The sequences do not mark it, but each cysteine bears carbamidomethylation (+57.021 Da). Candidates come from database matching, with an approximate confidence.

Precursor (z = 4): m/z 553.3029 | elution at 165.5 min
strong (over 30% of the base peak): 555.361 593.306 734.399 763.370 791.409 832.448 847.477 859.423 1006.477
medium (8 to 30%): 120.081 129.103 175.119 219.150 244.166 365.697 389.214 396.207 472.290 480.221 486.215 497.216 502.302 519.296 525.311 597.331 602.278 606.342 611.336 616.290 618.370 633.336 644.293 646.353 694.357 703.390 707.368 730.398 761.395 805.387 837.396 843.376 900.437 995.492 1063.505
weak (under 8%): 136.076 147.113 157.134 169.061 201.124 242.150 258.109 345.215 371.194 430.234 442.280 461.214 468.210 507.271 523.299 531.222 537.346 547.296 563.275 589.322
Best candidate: AIGVMKPGHVFTIEPMINAGK (prob. 0.90)
Theoretical neutral mass: 2209.1752 Da
Bonds covered: 8 of 20
Measured neutral mass: 2209.182 Da
Ion assignments: 120.081 Imm-F; 129.103 y1-H2O; 147.113 y1; 157.134 a2; 242.150 b3; 365.697 y7²⁺; 389.214 y4; 502.302 y5; 507.271 y19⁴⁺; 611.336 b12-NH3²⁺; 633.336 y6; 730.398 y7; 859.423 y8

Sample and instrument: Organisms in this study: Homo sapiens and Toxoplasma gondii RH. Recorded for this sample: strain: RH AP2XII-1 mAID / AP2XI-2 mAID; material: infected human foreskin fibroblast cells; genotype: AP2XII-1 and AP2XI-2 conditional double knockdown (auxin-inducible degron); treatment: indole-3-acetic acid (AP2 depletion); time: 48 h; medium: DMEM with 10% fetal bovine serum. Digested with trypsin. Acquired on Q Exactive HF.